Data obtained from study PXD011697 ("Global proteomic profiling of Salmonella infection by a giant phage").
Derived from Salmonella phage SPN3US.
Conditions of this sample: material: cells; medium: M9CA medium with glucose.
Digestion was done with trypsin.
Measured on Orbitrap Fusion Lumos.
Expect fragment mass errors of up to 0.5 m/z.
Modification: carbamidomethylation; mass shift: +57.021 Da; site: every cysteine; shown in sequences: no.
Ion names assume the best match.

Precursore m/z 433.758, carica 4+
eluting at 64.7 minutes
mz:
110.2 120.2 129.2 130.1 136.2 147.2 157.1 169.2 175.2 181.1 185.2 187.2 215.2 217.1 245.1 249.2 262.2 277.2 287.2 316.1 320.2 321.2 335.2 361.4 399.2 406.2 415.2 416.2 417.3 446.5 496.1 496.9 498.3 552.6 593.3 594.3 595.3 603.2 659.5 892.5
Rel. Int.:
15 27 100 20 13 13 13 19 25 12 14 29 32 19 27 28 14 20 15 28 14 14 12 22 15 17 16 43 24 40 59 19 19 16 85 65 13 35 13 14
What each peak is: 175.2 [y1 +R], 593.3 [y5], 361.4 [y6 2+ +K], 446.5 [y8 2+ +GL], 552.6 [y10 2+ +LV], 603.2 [y11 2+ +T], 659.5 [y12 2+ +I], 215.2 [b2 +VD], 415.2 [b4 +EA], 187.2 [a2], 316.1 [a3], 496.1 [y9 2+ or y4], 110.2 [imm(H)]
Call: VDEAITLVGLKPLAHR
Probability correct: 99%
Bond coverage: 8 of 15 | Observed mass: 1731.003 Da | Residues the ladder does not order: V1-D2, E3-A4, L7-V8, G9-L10, P12-H15